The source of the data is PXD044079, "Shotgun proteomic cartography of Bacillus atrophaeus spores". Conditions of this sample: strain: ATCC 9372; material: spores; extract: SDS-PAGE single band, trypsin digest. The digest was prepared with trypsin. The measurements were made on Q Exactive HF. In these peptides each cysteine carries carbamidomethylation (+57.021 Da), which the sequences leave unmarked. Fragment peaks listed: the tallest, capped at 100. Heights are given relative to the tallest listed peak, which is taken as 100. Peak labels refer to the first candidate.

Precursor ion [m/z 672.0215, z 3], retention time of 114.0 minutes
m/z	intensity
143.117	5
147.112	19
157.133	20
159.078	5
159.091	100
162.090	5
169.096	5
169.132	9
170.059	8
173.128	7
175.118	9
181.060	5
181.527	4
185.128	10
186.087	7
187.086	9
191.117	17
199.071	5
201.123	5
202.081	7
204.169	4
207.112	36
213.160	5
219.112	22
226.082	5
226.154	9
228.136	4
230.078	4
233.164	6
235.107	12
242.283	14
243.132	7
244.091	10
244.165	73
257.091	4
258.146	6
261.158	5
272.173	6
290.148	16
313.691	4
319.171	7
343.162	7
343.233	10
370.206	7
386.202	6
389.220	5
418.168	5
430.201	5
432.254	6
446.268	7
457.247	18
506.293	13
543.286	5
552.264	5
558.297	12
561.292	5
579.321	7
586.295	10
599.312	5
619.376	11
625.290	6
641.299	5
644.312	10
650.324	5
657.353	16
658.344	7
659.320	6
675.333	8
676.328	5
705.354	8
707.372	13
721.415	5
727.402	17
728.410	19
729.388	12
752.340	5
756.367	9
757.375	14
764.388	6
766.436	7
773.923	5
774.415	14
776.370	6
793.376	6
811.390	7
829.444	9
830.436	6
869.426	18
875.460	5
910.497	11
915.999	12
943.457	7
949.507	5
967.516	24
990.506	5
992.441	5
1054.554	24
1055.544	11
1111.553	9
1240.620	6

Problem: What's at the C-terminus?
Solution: Lysine (K)

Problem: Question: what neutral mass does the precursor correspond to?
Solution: 2013.043 Da, where the mass equals 3 times (m/z − 1.00728).

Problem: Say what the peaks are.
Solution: y1 at 147.112 | imm. W at 159.091 | a2 at 191.117 | int. SGG at 202.081 | b2 at 219.112 | y2-18 at 226.154 | y2 at 244.165 | int. SAV at 258.146 | b3 at 290.148 | y3 at 343.233 | int. AALN at 370.206 | int. ALNS at 386.202 | y4 at 506.293 | b6-18 at 586.295 | y17^3 at 599.312 | y5 at 619.376 | b7 at 675.333 | b8-17 at 757.375 | y6 at 766.436 | b8 at 774.415 | y8 at 910.497 | b9-17 at 943.457 | y9-18 at 949.507 | y9 at 967.516 | y10 at 1054.554 | y11 at 1240.620

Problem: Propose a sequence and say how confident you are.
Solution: FAALNSAVWSGGSFIYVPK (very strong, 99%)